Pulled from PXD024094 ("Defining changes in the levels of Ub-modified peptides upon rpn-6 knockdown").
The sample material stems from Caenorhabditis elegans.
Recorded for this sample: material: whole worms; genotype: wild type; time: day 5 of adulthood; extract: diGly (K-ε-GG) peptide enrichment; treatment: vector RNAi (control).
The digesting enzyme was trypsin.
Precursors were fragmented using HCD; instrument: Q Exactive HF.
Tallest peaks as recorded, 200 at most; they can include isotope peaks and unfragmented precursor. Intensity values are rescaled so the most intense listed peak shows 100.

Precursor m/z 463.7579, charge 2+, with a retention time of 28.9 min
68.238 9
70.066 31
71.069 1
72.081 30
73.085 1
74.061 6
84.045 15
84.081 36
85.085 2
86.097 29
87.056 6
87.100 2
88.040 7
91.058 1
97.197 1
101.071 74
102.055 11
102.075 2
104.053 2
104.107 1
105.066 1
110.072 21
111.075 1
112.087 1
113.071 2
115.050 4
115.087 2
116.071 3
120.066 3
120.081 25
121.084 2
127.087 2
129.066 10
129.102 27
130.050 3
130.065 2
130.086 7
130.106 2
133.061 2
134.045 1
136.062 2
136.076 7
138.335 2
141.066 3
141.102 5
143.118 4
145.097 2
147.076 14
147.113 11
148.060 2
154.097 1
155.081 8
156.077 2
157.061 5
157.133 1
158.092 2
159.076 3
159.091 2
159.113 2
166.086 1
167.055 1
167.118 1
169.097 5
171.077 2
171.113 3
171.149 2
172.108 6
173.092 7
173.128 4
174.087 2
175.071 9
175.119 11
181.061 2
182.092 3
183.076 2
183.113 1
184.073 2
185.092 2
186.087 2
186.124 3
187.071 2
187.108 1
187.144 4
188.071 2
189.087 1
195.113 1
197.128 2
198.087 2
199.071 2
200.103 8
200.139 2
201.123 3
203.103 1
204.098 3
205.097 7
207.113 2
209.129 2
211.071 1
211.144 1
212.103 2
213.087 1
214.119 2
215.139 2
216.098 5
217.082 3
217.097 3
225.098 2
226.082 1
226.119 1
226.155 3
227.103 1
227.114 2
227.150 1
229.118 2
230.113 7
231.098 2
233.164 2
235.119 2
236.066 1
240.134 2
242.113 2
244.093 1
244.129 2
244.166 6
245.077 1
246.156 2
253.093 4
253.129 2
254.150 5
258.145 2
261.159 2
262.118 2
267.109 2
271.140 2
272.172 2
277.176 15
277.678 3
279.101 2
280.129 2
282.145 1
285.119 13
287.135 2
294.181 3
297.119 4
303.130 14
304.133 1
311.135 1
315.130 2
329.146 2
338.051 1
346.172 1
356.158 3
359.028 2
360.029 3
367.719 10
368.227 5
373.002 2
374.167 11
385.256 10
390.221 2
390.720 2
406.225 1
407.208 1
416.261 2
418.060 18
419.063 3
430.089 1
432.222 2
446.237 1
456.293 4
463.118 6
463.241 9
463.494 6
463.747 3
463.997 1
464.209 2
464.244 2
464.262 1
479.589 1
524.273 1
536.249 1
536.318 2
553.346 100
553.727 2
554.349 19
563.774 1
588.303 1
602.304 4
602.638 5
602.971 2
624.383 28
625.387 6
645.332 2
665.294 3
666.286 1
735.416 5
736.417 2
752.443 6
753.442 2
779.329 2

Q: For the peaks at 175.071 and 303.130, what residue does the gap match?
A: With a residue mass of 128.059, glutamine (Q) matches the gap of 128.059.

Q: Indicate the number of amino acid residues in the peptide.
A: Peptide length = 9 residues.

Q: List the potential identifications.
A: SSQAPAPLR
Conf.: 99%
Alternatives: none found

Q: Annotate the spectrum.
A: y1 (175.12); y3 (385.26); y4 (456.29); y5 (553.35); y5²⁺ (277.18); y6 (624.38); y7 (752.44); b2 (175.07); b3 (303.13); b4 (374.17); y1-NH3 (158.09); y3-NH3 (368.23); y5-NH3 (536.32); y7-NH3 (735.42); b2-H2O (157.06); b3-H2O (285.12); b4-H2O (356.16); a2 (147.08); a4 (346.17); internal APA (240.13); internal SQA (287.14); Imm-P (70.07); Imm-Q-NH3 (84.05); Imm-L/I (86.10); Imm-Q (101.07); Imm-R-NH3 (112.09); Imm-P iso1 (71.07); Imm-L/I iso1 (87.10); Imm-Q iso1 (102.08); y5²⁺ iso1 (277.68); b3 iso1 (304.13); y5 iso1 (554.35); y6 iso1 (625.39); y7-NH3 iso1 (736.42); y7 iso1 (753.44)